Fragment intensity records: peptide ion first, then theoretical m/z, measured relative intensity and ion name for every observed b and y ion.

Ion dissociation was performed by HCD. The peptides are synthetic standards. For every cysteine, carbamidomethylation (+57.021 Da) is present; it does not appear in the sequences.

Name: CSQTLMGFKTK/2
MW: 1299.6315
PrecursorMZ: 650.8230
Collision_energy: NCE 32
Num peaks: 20
147.113 32 y1
248.070 54 b2
248.160 55 y2
356.197 2 y6++
376.129 42 b3
376.255 43 y3
477.176 27 b4
523.324 16 y4
570.808 7 y10++
577.770 2 b10++
580.345 89 y5
590.260 7 b5
711.386 100 y6
721.301 3 b6
778.322 2 b7
824.470 63 y7
925.518 87 y8
1053.576 31 y9
1140.608 18 y10
1154.533 4 b10

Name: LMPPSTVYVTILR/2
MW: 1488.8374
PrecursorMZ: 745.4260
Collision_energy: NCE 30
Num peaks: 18
175.119 1 y1
245.132 2 b2
288.203 1 y2
342.185 1 b3
401.287 1 y3
502.335 1 y4
574.837 8 y10++
601.403 2 y5
623.364 100 y11++
627.317 1 b6
688.884 1 y12++
726.385 1 b7
764.466 5 y6
863.535 2 y7
964.583 2 y8
1051.615 4 y9
1148.667 9 y10
1245.720 6 y11

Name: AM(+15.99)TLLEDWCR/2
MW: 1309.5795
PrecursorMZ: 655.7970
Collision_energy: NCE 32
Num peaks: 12
175.119 13 y1
219.080 50 b2
320.127 40 b3
335.150 8 y2
433.212 7 b4
439.695 1 y6++
521.229 47 y3
636.256 36 y4
765.298 73 y5
878.383 100 y6
991.467 42 y7
1092.514 87 y8